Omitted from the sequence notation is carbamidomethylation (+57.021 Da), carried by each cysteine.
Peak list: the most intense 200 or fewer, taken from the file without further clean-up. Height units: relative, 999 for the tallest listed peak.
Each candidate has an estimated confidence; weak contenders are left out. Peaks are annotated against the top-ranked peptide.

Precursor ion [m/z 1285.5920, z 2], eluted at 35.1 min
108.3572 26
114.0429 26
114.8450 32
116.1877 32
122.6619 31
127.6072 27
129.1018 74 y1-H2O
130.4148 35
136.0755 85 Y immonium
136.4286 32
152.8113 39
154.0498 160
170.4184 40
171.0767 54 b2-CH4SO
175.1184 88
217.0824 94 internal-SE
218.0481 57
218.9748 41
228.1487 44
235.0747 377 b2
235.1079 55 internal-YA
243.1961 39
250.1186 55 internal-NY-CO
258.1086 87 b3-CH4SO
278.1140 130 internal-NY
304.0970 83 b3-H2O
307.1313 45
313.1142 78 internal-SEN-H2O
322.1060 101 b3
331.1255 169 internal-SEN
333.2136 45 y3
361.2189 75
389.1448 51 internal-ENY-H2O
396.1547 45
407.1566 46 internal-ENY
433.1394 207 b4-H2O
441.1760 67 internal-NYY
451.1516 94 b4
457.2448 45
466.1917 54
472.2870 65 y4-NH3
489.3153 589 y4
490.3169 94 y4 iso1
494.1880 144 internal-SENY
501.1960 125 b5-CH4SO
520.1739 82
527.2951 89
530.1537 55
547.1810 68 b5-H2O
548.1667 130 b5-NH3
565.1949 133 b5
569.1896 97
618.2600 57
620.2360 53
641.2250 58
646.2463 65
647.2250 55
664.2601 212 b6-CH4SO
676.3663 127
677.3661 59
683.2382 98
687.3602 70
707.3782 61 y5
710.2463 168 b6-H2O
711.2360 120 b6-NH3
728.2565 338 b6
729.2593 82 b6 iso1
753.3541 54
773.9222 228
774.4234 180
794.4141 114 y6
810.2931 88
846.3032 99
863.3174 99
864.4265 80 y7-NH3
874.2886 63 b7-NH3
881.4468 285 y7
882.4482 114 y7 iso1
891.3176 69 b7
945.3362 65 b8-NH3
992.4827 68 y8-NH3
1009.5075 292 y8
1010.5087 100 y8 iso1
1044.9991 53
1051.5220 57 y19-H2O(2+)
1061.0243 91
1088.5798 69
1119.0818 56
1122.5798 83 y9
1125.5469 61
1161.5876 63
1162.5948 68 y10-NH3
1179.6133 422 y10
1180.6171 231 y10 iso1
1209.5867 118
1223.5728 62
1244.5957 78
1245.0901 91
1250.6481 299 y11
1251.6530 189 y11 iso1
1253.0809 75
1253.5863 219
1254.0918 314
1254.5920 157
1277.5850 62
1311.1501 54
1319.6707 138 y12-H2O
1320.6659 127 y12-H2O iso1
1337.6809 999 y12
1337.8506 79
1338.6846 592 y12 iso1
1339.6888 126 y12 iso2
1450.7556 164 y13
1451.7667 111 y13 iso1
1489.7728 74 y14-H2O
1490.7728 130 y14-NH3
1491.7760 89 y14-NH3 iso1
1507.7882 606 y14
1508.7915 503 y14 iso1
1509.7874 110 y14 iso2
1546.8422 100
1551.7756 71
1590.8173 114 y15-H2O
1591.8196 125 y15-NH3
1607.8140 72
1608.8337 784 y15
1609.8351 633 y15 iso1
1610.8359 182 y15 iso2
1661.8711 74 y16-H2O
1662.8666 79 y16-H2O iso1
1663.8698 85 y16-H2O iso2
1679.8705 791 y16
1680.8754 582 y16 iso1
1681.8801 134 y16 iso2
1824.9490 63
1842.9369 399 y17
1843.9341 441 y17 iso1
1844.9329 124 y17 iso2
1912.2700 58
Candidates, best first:
1) SM(+15.99)SENYYATGLSAGIQSSW(+31.99)RVSK (45%)
2) SM(+15.99)SENYYATGISAGIQSSW(+31.99)RVSK (45%)
Measured neutral mass: 2569.169 Da

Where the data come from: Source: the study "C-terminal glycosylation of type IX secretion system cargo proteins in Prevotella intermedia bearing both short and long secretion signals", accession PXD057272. The sample material stems from Prevotella intermedia ATCC 25611 = DSM 20706. Sample details: strain: ATCC 25611; medium: brain-heart infusion and tryptic soy broth with hemin, vitamin K and cysteine; time: 24 h growth. Protease: trypsin. Acquisition instrument: Orbitrap Fusion Lumos.